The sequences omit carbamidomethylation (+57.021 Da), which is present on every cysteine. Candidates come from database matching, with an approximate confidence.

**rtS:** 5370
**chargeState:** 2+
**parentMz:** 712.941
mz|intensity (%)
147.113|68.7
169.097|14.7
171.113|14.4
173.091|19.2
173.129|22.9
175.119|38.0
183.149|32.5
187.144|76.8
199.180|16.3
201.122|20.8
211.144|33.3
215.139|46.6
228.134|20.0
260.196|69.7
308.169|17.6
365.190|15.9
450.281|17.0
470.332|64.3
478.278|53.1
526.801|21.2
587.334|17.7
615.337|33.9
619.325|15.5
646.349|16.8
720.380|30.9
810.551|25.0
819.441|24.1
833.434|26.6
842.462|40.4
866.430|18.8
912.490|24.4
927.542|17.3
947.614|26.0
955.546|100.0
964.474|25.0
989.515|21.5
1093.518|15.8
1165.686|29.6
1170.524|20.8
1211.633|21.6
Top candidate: GIGIHHGGLLPILK, probability 0.99
PTMs: none | Theoretical neutral mass: 1423.8664 Da | Explained intensity: 55% | Backbone bonds with an ion: 10 of 13 | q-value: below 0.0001 | Source protein: Exosome RNA helicase MTR4 (MTREX, P42285) | Residues whose order the peaks leave open: G1-I2, I4-H5
Fragment assignments: 147.113 y1, 171.113 b2, 183.149 int LP-CO, 211.144 int LP, 228.134 b3, 260.196 y2, 308.169 int GIH, 365.190 b8^2+, 450.281 a5, 470.332 y4, 478.278 b5, 526.801 b11^2+, 615.337 b6, 810.551 y8, 842.462 b9, 947.614 y9, 955.546 b10, 1165.686 b12

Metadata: The sample was taken from Homo sapiens. Conditions of this sample: material: primary meningeal cells; extract: tryptic digest, total proteome. Digested with trypsin. The mass spectrometer was Q Exactive HF.